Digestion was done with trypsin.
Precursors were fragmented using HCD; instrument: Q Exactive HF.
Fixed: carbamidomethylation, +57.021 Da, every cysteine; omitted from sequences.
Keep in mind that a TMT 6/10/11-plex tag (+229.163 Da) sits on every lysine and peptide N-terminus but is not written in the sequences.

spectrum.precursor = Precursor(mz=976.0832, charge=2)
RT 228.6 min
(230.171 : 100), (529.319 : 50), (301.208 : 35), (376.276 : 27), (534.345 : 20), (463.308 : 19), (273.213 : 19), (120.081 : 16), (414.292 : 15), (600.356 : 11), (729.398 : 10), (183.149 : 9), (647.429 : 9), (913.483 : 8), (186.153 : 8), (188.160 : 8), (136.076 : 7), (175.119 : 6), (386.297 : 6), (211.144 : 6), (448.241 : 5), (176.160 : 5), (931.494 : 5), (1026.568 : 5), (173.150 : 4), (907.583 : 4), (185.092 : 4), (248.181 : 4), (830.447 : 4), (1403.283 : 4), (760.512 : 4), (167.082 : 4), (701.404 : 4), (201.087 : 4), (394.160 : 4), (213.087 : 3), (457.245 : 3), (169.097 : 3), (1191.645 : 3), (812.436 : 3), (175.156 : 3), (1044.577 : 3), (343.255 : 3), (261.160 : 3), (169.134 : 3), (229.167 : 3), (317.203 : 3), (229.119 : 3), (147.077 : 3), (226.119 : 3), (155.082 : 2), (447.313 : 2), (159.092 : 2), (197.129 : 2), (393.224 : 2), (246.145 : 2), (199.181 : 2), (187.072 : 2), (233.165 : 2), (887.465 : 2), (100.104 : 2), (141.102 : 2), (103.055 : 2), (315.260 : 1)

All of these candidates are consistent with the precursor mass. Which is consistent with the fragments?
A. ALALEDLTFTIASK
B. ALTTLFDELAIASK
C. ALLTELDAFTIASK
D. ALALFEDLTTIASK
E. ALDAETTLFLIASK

Result: E, ALDAETTLFLIASK.

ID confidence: 99%
Identified fragments:
Imm-F: 120.081
internal DA: 187.072
internal AE: 201.087
internal LD: 229.119
cleaved tag: 230.171
internal LF-CO: 233.165
internal LF: 261.160
a1+: 273.213
b1+: 301.208
y1+: 376.276
a2+: 386.297
b2+: 414.292
y2+: 463.308
b3+: 529.319
y3+: 534.345
b4+: 600.356
y4+: 647.429
a5+: 701.404
b5+: 729.398
y5+: 760.512
b6-H2O+: 812.436
b6+: 830.447
y6+: 907.583
b7-H2O+: 913.483
b7+: 931.494
b8-H2O+: 1026.568
b8+: 1044.577
b9+: 1191.645